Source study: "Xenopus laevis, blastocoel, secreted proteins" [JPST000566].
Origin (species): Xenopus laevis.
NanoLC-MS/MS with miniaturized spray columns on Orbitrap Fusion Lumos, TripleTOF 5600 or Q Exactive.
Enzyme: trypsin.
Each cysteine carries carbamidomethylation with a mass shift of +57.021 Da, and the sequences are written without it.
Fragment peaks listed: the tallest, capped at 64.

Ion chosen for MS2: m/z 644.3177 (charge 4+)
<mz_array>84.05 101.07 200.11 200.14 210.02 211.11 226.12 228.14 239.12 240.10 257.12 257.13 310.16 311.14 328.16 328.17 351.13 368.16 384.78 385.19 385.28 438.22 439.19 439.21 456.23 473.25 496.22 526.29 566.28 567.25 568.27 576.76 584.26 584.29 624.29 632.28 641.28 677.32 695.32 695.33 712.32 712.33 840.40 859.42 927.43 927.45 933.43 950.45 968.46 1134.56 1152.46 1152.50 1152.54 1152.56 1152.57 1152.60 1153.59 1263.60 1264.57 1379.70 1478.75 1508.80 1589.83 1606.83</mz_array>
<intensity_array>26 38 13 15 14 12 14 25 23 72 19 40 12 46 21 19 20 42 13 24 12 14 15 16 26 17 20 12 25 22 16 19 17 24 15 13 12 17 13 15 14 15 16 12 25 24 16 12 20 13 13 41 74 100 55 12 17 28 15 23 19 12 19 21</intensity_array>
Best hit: QAQQQQQQQVVQPQGTQDNHQK
Chance of being right: 99%
Also possible: none found
Modifications: none | Formula: C104H168N38O39 | Calculated monoisotopic mass: 2573.2331 Da | Error: +3.3 ppm | Explained intensity: 55% | Bond coverage: 14 of 21 | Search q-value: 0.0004 | Measured neutral mass: 2573.242 Da
Assigned peaks:
mz,ion
84.05,Q-NH3 immonium
101.07,a1
200.11,b2
200.14,int(QV-CO)
226.12,int(QP)
228.14,int(QV)
257.13,y6^3
310.16,b3-H2O
311.14,b3-NH3
328.16,b3
385.19,y6^2
438.22,b4-H2O
439.19,b4-NH3
456.23,b4
526.29,y4
566.28,b5-H2O
567.25,b5-NH3
568.27,y10-NH3^2
576.76,y10^2
584.29,b5
624.29,y5-NH3
632.28,y11-NH3^2
641.28,y5
695.32,b6-NH3
712.33,b6
840.40,b7
859.42,y15-NH3^2
927.43,y8
950.45,b8-H2O
968.46,b8
1134.56,y10-H2O
1152.54,y10
1263.60,y11-NH3
1379.70,y12
1478.75,y13
1589.83,y14-NH3
1606.83,y14